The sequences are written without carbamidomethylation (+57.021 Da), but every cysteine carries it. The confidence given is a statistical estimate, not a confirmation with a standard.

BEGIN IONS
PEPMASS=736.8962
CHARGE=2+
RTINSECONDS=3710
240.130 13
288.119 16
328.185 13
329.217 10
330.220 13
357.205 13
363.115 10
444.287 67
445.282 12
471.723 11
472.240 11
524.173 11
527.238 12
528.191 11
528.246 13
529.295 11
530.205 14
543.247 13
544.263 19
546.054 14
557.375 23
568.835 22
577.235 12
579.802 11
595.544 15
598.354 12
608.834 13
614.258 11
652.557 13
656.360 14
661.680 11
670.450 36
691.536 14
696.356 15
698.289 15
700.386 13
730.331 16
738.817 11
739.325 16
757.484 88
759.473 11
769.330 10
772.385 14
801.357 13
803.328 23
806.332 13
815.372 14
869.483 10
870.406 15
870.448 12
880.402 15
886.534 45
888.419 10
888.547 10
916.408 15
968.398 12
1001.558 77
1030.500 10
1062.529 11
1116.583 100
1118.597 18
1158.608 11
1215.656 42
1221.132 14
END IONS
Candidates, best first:
1. GSLVDDESLIGVLR - 0.99
Mods: none; Theoretical neutral mass: 1471.7882 Da; Share of listed intensity explained: 50%; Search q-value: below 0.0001; Neutral mass: 1471.778 Da; Residues the ladder does not order: G1-L3, G11-R14
Assignments: 240.130 (b(3)-H2O), 328.185 (int(LVD)), 329.217 (a(4)), 357.205 (b(4)), 444.287 (y(4)), 472.240 (b(5)), 557.375 (y(5)), 656.360 (y(12)-NH3 2+), 670.450 (y(6)), 698.289 (b(7)-H2O), 757.484 (y(7)), 803.328 (b(8)), 886.534 (y(8)), 916.408 (b(9)), 1001.558 (y(9)), 1116.583 (y(10)), 1215.656 (y(11))

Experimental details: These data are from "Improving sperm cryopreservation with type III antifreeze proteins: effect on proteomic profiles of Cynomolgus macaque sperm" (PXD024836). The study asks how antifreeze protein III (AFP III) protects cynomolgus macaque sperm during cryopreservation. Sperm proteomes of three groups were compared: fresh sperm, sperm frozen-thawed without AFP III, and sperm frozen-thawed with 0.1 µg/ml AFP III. Sample conditions: organism: Macaca fascicularis; material: sperm. Protein cleavage by trypsin. MS/MS acquired on timsTOF Pro.